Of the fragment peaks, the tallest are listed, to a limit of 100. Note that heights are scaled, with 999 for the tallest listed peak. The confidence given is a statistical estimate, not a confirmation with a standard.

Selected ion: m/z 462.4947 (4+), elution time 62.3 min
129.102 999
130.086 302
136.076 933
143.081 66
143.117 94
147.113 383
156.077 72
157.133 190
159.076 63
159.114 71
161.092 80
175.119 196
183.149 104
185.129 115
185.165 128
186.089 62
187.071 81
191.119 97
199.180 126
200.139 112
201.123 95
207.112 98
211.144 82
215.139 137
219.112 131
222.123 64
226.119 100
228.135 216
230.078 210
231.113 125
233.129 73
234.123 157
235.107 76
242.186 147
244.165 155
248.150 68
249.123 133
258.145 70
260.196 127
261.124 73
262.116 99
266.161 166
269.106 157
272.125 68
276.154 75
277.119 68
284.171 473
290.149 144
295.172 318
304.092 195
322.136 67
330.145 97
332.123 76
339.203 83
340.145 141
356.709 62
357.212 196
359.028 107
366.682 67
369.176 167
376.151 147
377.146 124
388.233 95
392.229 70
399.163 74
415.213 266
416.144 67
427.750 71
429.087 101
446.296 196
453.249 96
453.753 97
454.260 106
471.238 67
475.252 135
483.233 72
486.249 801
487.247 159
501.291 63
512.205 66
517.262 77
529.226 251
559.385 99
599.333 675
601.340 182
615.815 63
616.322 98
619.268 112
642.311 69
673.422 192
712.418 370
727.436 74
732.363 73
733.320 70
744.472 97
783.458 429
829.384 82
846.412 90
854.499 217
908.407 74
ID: LKDPYDNFAALIAMHK
Certainty: 0.99
Modified residues: none
Error: +2.7 ppm
Bond coverage: 14 of 15
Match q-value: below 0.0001
Observed mass: 1845.950 Da
Assignments:
y1-H2O	129.10
y1-NH3	130.09
immonium Y	136.08
y1	147.11
b2	242.19
y2-H2O	266.16
y2	284.17
internal FAA	290.15
b3-H2O	339.20
internal AMH	340.15
y6^2	356.71
b3	357.21
b6^2	366.68
internal DPY	376.15
internal DNF	377.15
y7^2	392.23
y3	415.21
y8^2	427.75
b4	454.26
y4	486.25
y9^2	501.29
y5	599.33
y11^2	615.82
parent^3	616.32
y6	712.42
b6	732.36
y7	783.46
b7-NH3	829.38
b7	846.41
y8	854.50
Looks chimeric with: INADDIANISVLK/3 at m/z 462.59, with b2 228.14, y2 260.20, y4 446.30, b5 529.23, y5 559.39, b6 642.31, y6 673.42

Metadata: Species sampled: Maribacter sp. MAR_2009_72. Experimental condition: strain: MAR_2009_72 (DSM 29384); material: cells; medium: HaHa_100V with 0.3 g/L casamino acids; treatment: galactose; dose: 2 g/L; time: harvest at OD600 0.25. Digested with trypsin. Tandem mass spectra were obtained on Q Exactive HF by means of HCD fragmentation.